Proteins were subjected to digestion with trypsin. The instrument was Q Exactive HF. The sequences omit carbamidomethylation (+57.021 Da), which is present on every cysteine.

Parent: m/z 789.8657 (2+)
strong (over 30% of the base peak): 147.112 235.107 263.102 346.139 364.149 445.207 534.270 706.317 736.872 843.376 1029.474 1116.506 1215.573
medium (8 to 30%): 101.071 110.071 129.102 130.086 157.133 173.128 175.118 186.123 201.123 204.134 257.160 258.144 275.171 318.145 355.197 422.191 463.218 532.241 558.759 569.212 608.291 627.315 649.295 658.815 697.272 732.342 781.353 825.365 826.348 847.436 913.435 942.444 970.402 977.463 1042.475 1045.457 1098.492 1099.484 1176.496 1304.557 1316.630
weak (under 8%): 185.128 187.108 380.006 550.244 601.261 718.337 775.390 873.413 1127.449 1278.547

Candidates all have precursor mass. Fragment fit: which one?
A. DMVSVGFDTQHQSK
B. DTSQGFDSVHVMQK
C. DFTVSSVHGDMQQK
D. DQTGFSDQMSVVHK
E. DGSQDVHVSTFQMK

Final answer: C, DFTVSSVHGDMQQK. Count of matched b and y ions: 5 for A, 4 for B, 24 for C, 2 for D and 2 for E.

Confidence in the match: confident, 99%
Identified fragments: imm. Q 101.071, imm. H 110.071, y1-H2O 129.102, y1-NH3 130.086, y1 147.112, int TV-CO 173.128, int VS 187.108, int TV 201.123, a2 235.107, y2-H2O 257.160, y2-NH3 258.144, b2 263.102, y2 275.171, b3-H2O 346.139, b3 364.149, y7²⁺ 422.191, b4-H2O 445.207, b4 463.218, b5-H2O 532.241, y4 534.270, b5 550.244, y10²⁺ 558.759, y11²⁺ 608.291, y5 649.295, y12²⁺ 658.815, y6 706.317, b7-H2O 718.337, y13²⁺ 732.342, parent-NH3²⁺ 781.353, y7-H2O 825.365, y7-NH3 826.348, y7 843.376, b8 873.413, y8 942.444, y9 1029.474, b10 1045.457, y10-H2O 1098.492, y10-NH3 1099.484, y10 1116.506, b11 1176.496, y11 1215.573, b12 1304.557, y12 1316.630